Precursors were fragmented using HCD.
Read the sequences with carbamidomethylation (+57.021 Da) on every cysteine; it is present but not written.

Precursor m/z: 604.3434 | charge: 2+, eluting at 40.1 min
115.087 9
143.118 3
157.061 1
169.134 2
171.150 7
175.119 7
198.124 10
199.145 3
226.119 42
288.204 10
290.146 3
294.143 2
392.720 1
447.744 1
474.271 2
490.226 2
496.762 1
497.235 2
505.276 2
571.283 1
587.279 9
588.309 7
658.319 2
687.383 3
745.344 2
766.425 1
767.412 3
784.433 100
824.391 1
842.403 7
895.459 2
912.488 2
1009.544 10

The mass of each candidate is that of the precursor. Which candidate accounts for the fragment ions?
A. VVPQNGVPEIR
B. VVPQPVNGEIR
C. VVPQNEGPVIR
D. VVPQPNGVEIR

B. b and y ions matched to peaks: 8 for A, 11 for B, 8 for C and 9 for D.

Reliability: very strong, 99%
Labelled peaks: 171.150 [a2]; 175.119 [y1]; 198.124 [internal PQ-CO]; 199.145 [b2]; 226.119 [internal PQ]; 288.204 [y2]; 392.720 [y7(2+)]; 447.744 [y8-H2O(2+)]; 474.271 [y4]; 496.762 [y9-NH3(2+)]; 497.235 [internal PVNGE]; 505.276 [y9(2+)]; 571.283 [y5-NH3]; 588.309 [y5]; 687.383 [y6]; 766.425 [y7-H2O]; 767.412 [y7-NH3]; 784.433 [y7]; 895.459 [y8-NH3]; 912.488 [y8]; 1009.544 [y9]